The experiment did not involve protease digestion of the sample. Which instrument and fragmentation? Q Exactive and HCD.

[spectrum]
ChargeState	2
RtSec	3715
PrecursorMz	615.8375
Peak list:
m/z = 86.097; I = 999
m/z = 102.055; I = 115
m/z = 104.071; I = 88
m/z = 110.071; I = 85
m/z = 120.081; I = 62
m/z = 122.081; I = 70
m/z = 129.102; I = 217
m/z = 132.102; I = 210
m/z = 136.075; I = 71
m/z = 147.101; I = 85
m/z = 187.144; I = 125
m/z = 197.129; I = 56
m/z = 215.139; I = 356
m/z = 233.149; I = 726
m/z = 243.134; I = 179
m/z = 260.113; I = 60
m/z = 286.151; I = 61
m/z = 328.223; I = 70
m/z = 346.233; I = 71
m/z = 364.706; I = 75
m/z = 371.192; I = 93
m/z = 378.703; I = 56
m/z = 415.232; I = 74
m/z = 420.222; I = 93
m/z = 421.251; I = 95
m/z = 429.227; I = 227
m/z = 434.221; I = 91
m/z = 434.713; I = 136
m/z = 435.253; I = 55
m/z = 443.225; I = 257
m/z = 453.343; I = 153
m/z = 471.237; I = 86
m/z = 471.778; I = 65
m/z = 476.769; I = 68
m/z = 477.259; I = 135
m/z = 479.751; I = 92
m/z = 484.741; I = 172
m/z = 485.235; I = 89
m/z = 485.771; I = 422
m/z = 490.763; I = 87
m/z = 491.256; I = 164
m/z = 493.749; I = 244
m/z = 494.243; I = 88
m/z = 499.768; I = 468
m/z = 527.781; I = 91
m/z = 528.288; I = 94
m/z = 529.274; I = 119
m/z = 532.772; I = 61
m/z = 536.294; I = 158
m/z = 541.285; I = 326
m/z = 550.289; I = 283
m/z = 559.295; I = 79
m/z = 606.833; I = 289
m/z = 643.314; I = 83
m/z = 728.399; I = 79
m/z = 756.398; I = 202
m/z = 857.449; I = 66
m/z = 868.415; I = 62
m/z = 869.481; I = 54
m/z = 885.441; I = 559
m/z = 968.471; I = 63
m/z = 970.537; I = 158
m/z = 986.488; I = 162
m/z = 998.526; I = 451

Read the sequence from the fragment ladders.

Charge 2+ and m/z 615.8375 put the neutral mass of the precursor at 1229.660 Da.

y ions read from the C-terminal end; the starting point is water plus a proton (19.018):
y1 132.102: +113.084 = L/I
y2 233.149: +101.047 = T
y3 346.233: +113.084 = L/I
MH+ minus the last y ion: 884.43 = residues not identified by this step

b series read N-terminus first; origin at a proton (1.007):
b2 286.151: +285.144 = a gap, perhaps E + R, or V + W
b4 529.274: +243.123 = a gap, perhaps D + K, or R + S
b5 643.314: +114.040 = N
b6 756.398: +113.084 = L/I
b7 885.441: +129.043 = E
b8 998.526: +113.085 = L/I
Gap between the last b ion and the whole peptide (MH+, less water): 214.13 = a gap, perhaps L/I + T

Result: [gap 285.144][gap 243.123]NLELTL, incomplete where a mass is shown. I and L are not distinguished.

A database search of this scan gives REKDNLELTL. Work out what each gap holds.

285.144 Da is RE, whose residues add up to 285.144.
243.123 Da is KD, whose residues add up to 243.122.
The whole peptide comes to 1229.662 Da, against 1229.660 measured.

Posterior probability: 99%
What each peak is:
ion	m/z
Imm-L/I	86.097
Imm-E	102.055
y1	132.102
y2-H2O	215.139
y2	233.149
internal-LE	243.134
b2	286.151
y3-H2O	328.223
y3	346.233
b6++	378.703
b7-H2O++	434.221
b7-NH3++	434.713
b7++	443.225
b8-H2O++	490.763
b8-NH3++	491.256
b8++	499.768
b4	529.274
b9-H2O++	541.285
b9++	550.289
p-H2O++	606.833
b5	643.314
b6	756.398
a7	857.449
b7-NH3	868.415
b7	885.441
a8	970.537
b8	998.526